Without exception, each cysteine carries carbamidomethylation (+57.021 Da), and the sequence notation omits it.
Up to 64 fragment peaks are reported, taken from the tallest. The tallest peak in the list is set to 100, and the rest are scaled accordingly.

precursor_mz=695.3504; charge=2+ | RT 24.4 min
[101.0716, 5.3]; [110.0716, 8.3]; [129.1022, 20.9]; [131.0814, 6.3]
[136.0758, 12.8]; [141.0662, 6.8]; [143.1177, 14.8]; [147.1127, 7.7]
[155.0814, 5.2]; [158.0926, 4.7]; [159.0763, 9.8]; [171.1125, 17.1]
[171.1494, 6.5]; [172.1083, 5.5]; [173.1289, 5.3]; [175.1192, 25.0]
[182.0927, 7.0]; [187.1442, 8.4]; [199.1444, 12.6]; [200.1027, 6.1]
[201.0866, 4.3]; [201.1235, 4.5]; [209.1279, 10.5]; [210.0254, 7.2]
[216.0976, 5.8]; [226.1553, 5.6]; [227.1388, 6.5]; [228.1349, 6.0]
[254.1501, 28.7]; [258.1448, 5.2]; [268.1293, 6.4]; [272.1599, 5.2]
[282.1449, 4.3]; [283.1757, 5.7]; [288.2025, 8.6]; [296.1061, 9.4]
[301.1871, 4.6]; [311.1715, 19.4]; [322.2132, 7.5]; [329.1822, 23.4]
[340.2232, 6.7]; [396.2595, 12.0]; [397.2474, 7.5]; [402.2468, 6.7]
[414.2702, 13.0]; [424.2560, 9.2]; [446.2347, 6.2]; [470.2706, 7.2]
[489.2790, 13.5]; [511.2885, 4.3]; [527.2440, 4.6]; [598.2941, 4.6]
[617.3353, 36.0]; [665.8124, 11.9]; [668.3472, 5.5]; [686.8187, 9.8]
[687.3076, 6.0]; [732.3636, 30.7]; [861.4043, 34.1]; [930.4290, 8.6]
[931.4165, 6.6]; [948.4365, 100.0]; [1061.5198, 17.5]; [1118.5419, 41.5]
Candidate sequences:
#1 GTLGLSEDQSNIR (99%)
Modifications: none; Formula: C56H96N18O23; Calculated monoisotopic mass: 1388.6896 Da; Mass error: -2.4 ppm; Share of listed intensity explained: 66%; Bonds covered: 11 of 12; Source protein: Protein HEG isoform X1 (LOC106582283, A0A1S3NZ72); Taxon: Salmo salar; Residues the ladder does not order: G1-T2
Peak annotations: immonium Q (101.07) | a2 (131.08) | b2-H2O (141.07) | internal LG-CO (143.12) | y1-NH3 (158.09) | b2 (159.08) | internal LG (171.11) | internal LS-CO (173.13) | y1 (175.12) | internal LS (201.12) | internal QS (216.10) | internal NI (228.13) | b3-H2O (254.15) | internal GLS (258.14) | b3 (272.16) | y2 (288.20) | a4 (301.19) | b4-H2O (311.17) | b4 (329.18) | y3 (402.25) | b5-H2O (424.26) | y4 (489.28) | b6-H2O (511.29) | y5 (617.34) | y6 (732.36) | y7 (861.40) | y8-H2O (930.43) | y8-NH3 (931.42) | y8 (948.44) | y9 (1061.52) | y10 (1118.54)

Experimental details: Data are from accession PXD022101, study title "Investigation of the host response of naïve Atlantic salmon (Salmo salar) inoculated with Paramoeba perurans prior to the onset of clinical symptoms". Taxon: Salmo salar. Conditions of this sample: material: blood serum. Peptides were produced with trypsin as the protease. The instrument was Q Exactive, and the fragmentation method was HCD.